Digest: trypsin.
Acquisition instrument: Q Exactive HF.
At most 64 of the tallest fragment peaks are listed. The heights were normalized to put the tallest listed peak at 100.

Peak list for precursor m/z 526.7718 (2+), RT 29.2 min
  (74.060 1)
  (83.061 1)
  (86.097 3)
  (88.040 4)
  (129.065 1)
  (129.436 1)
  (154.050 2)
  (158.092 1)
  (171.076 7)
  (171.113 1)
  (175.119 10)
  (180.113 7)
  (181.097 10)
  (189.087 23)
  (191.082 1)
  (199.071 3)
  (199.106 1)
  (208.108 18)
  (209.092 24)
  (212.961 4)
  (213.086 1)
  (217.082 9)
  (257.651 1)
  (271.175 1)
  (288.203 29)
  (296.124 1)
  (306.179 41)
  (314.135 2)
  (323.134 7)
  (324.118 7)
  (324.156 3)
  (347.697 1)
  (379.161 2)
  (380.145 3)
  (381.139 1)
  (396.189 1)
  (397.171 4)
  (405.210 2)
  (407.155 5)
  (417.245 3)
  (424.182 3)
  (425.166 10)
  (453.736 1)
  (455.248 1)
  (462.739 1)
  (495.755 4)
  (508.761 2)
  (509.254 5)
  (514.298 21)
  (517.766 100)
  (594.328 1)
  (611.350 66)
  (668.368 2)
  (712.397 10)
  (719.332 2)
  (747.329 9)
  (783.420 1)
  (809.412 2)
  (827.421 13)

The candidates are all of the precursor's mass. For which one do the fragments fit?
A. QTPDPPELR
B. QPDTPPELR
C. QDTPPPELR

B, that is, QPDTPPELR.

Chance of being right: 99%
Marked peaks: 517.77 [prec-H2O++], 611.35 [y5+], 306.18 [y5++], 288.20 [y2+], 209.09 [b2-NH3+], 189.09 [internal DT-CO], 514.30 [y4+], 208.11 [b2-H2O+], 827.42 [y7+], 175.12 [y1+], 712.40 [y6+], 425.17 [b4-NH3+], 181.10 [internal TP-H2O], 747.33 [b7-H2O+], 217.08 [internal DT], 324.12 [b3-NH3+], 323.13 [b3-H2O+], 88.04 [imm D], 86.10 [imm L/I], 424.18 [b4-H2O+], 199.07 [internal DT-H2O], 417.25 [y3+], 324.16 [internal PPE], 405.21 [y7-H2O++], 809.41 [y7-H2O+], 314.14 [internal PDT], 257.65 [y4++], 347.70 [y6-H2O++], 171.11 [internal TP-CO], 271.18 [y2-NH3+], 199.11 [internal TP], 462.74 [y8++], 158.09 [y1-NH3+], 213.09 [internal PD], 594.33 [y5-NH3+], 296.12 [internal PDT-H2O], 74.06 [imm T], 453.74 [y8-H2O++]